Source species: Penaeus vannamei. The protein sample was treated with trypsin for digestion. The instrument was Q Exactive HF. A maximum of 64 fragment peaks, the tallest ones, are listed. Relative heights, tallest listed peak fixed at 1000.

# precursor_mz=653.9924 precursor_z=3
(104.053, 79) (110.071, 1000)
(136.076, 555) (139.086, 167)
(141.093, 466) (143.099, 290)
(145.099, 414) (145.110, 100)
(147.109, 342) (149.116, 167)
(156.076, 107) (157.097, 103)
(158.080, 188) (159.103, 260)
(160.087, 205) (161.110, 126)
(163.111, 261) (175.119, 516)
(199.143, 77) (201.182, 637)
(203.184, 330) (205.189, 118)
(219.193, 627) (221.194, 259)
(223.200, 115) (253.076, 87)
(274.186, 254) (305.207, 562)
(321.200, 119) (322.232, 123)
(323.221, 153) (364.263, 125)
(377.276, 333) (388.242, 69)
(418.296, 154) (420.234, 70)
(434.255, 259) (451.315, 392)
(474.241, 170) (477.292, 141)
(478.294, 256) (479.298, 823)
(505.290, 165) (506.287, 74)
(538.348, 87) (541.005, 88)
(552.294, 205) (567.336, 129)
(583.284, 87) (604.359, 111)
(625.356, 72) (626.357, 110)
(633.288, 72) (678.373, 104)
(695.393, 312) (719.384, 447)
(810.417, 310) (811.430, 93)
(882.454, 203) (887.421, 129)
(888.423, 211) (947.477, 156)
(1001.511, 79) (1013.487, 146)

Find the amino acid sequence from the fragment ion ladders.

For precursor m/z 653.9924 and charge 3+: neutral mass 1958.955 Da.

Take water plus a proton (19.018) as the start and read the y series from the C-terminus:
y1 175.119: +156.101 = R
y 567.336: +392.217 = residues not identified by this step
y 695.393: +128.057 = Q
y 810.417: +115.024 = D
y 947.477: +137.060 = H
End of the y ladder to MH+: 1012.49 = residues not identified by this step

The b series goes from the N-terminus, and its starting value is a proton (1.007):
b1 434.255: +433.248 = E with the terminal +304.21
b2 505.290: +71.035 = A
b3 604.359: +99.069 = V
b4 719.384: +115.025 = D
b5 882.454: +163.070 = Y
b6 1013.487: +131.033 = M

These singly charged ions give only part of the sequence: [iTRAQ8plex]-EAVDYMHDQ[392.217 Da]R.

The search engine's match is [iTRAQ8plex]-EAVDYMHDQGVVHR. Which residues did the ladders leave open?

- GVVH: calculated 392.217, observed 392.217
Its calculated mass is 1958.958 Da, and the precursor gives 1958.955.

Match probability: 0.99
Fragment assignments:
- imm M, 104.053
- imm H, 110.071
- imm Y, 136.076
- y1, 175.119
- b1, 434.255
- y8 2+, 474.241
- a2, 477.292
- b2, 505.290
- y5, 567.336
- b3, 604.359
- b8 2+, 633.288
- y6-NH3, 678.373
- y6, 695.393
- b4, 719.384
- y7, 810.417
- b5, 882.454
- y8, 947.477
- b6, 1013.487